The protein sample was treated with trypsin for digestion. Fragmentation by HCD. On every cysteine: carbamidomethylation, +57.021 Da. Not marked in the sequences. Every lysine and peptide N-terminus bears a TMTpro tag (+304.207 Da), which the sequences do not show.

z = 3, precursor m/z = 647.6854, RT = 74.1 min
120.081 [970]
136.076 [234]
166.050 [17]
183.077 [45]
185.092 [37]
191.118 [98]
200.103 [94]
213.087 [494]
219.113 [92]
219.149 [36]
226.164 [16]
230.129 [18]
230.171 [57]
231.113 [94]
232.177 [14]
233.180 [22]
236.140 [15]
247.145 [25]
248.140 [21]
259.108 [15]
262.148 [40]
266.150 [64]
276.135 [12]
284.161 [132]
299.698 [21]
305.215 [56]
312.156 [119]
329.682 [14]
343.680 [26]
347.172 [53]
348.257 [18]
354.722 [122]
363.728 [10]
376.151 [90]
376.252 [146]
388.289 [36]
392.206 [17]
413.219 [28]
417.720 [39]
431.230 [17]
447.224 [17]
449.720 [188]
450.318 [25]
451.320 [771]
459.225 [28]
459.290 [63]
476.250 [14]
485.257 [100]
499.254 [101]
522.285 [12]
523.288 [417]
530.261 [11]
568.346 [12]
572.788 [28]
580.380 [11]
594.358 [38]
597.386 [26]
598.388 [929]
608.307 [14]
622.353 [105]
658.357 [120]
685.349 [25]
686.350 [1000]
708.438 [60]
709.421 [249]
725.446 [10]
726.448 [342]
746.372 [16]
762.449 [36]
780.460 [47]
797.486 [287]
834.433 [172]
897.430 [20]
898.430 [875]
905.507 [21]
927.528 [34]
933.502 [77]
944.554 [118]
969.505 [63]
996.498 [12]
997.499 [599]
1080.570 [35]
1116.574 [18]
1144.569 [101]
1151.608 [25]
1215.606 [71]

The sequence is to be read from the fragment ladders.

Precursor m/z 647.6854, charge 3+, neutral mass 1940.034 Da.

The y ladder begins at 19.018 (water plus a proton) and is read from the C-terminus:
y1 451.320: +432.302 = K(+304.21)
y2 598.388: +147.068 = F
y3 726.448: +128.060 = Q
y4 797.486: +71.038 = A
y5 944.554: +147.068 = F
Last y -> MH+ (whole peptide): 996.49 = an unassigned stretch

From the N-terminus, the b series, with one proton (1.007) as its origin:
b1 376.252: +375.245 = A with the terminal +304.21
b2 523.288: +147.036 = M(+15.99)
b3 686.350: +163.062 = Y
b5 898.430: +212.080 = a gap, perhaps D + P
b6 997.499: +99.069 = V
b7 1144.569: +147.070 = F
b8 1215.606: +71.037 = A
Remainder from the last b ion to MH+ minus water: 707.43 = an unassigned stretch

Sequence with mass gaps: AM[+15.9949]Y<gap 212.080>VFAQFK.

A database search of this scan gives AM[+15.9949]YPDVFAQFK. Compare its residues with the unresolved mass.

Gap 212.080 -> PD (212.080)
Total: 1940.036 Da calculated, 1940.034 Da from the precursor.

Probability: 0.99
Peak assignments:
* 120.081 = imm F
* 136.076 = imm Y
* 185.092 = int. PD-CO
* 191.118 = int. FA-CO
* 200.103 = int. AQ
* 213.087 = int. PD
* 219.113 = int. FA
* 219.149 = int. VF-CO
* 226.164 = y1++
* 247.145 = int. VF
* 248.140 = int. QF-CO
* 276.135 = int. QF
* 299.698 = y2++
* 305.215 = intact tag
* 312.156 = int. PDV
* 347.172 = int. FAQ
* 348.257 = a1+
* 363.728 = y3++
* 376.151 = int. YPD
* 376.252 = b1+
* 451.320 = y1+
* 459.225 = int. PDVF
* 459.290 = b2-CH4SO+
* 523.288 = b2+
* 530.261 = int. PDVFA
* 580.380 = y2-H2O+
* 598.388 = y2+
* 622.353 = b3-CH4SO+
* 658.357 = a3+
* 686.350 = b3+
* 708.438 = y3-H2O+
* 709.421 = y3-NH3+
* 726.448 = y3+
* 780.460 = y4-NH3+
* 797.486 = y4+
* 834.433 = b5-CH4SO+
* 898.430 = b5+
* 927.528 = y5-NH3+
* 933.502 = b6-CH4SO+
* 944.554 = y5+
* 969.505 = a6+
* 997.499 = b6+
* 1080.570 = b7-CH4SO+
* 1116.574 = a7+
* 1144.569 = b7+
* 1151.608 = b8-CH4SO+
* 1215.606 = b8+